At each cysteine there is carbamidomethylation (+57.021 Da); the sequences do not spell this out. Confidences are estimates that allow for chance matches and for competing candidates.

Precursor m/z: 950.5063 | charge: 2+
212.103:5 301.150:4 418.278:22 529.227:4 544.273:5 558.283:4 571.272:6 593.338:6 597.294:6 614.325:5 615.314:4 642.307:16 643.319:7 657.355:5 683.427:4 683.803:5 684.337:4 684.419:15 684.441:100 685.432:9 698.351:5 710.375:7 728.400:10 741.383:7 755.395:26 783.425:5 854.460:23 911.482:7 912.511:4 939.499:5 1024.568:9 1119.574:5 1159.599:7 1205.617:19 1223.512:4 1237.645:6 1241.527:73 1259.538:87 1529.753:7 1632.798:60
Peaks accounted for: b6 (529.227), b7 (642.307), b8 (755.395), b9 (854.460), b10 (911.482), b11 (1024.568), y4-18 (301.150), b14-18 (1237.645)
Peptide: AAAEEGLLVGISSGAALAGTAA
Match probability: 90%
Lower-ranked matches: none found
Chemical formula: C81H138N22O30
Calculated monoisotopic mass: 1898.9949 Da
Mass error: +1.6 ppm
Bond coverage: 6 of 21
Termini: one end was not made by the enzyme
Order not shown by the fragments: A1-G6, S12-A22

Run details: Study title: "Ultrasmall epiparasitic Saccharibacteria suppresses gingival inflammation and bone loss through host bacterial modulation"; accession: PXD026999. The biological source of the sample is Schaalia odontolytica. Experimental condition: material: cell wall; medium: brain heart infusion (BHI) broth; time: 24 h growth; extract: mutanolysin-released cell wall proteins. Digestion of the proteins employed trypsin. Instrument: Orbitrap Fusion.